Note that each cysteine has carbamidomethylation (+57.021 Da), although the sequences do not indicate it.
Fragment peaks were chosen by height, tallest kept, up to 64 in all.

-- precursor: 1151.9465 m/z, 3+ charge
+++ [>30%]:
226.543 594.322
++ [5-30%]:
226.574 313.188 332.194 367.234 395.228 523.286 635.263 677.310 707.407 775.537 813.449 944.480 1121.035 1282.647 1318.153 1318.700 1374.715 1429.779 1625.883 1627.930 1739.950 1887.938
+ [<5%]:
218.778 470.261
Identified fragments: 332.194 y_3+ | 1429.779 y_14+ | 1625.883 y_16+ | 813.449 y_16++ | 1739.950 y_17+ | 395.228 b_4+ | 523.286 b_5+ | 594.322 b_6+ | 707.407 b_7+ | 367.234 a_4+ | 313.188 internal-AIQ
Best match: [-17.0265]-QVAIQALIAGDIDYIFNPVGLTAGEAEQLKGQK
Posterior probability: 90%
Formula: C156H249N39O49
Monoisotopic mass: 3452.8191 Da
Mass error: -0.4 ppm
Share of listed intensity explained: 43%
Bonds covered: 8 of 32
Precursor neutral mass: 3452.818 Da
Residues whose order the peaks leave open: Q1-I4, I8-F16, P18-V19, G20-K30, G31-K33

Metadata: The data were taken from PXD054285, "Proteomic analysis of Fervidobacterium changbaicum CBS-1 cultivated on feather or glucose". Sampled organism(s): Fervidobacterium changbaicum. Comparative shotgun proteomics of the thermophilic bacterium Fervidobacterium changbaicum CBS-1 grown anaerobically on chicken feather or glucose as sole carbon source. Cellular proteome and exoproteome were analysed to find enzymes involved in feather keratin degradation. Bead-beating protein extraction, short SDS-PAGE migration, single band excision, cysteine alkylation, trypsin digestion; Exploris 480 data-dependent acquisition, label-free spectral counting. Experimental condition: strain: CBS-1; genome: CP026721. The protease here was trypsin. Measurements were performed with Orbitrap Exploris 480 as the instrument.